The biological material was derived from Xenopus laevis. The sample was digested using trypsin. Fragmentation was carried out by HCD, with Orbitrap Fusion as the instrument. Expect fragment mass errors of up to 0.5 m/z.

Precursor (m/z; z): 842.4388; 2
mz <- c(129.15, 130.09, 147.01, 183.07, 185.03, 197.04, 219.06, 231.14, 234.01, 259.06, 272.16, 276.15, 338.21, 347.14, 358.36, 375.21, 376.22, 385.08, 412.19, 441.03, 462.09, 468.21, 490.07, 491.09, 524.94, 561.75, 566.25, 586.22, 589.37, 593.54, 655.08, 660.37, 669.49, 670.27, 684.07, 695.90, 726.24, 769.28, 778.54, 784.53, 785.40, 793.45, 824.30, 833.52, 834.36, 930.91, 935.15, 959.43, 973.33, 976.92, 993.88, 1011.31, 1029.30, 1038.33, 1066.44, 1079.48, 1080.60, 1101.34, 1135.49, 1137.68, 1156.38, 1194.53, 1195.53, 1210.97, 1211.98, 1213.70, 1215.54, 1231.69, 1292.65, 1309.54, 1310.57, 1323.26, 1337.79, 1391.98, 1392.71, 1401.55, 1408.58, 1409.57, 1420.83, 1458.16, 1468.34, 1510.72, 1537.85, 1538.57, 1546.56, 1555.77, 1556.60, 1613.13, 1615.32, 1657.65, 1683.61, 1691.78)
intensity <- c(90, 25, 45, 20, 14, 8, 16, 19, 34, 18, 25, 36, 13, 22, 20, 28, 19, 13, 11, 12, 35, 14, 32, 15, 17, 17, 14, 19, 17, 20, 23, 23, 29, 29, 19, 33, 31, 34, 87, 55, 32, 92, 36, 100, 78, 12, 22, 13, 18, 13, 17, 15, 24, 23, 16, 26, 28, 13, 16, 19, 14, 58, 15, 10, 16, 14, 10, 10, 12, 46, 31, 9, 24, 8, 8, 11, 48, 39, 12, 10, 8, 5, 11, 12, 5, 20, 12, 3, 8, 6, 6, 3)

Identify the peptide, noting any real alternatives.
1. KFVDDNSFIRDISK | confident

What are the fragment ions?
147.01,y1
234.01,y2
259.06,b2-NH3
276.15,b2
347.14,y3 or a3
375.21,b3
462.09,y4
490.07,b4
491.09,b4 isotope
726.24,b12^2
769.28,b13^2 or y13-H2O^2
778.54,y13^2
833.52,precursor-H2O^2
1066.44,b9
1079.48,y9
1194.53,y10
1195.53,y10 isotope
1309.54,y11
1310.57,y11 isotope
1408.58,y12
1409.57,y12 isotope
1555.77,y13
1556.60,y13 isotope

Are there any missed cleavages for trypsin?
The sequence shows 2: after K1 and R10.

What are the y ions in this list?
y1, y2, y4, y9, y10, y11, y12 and y13.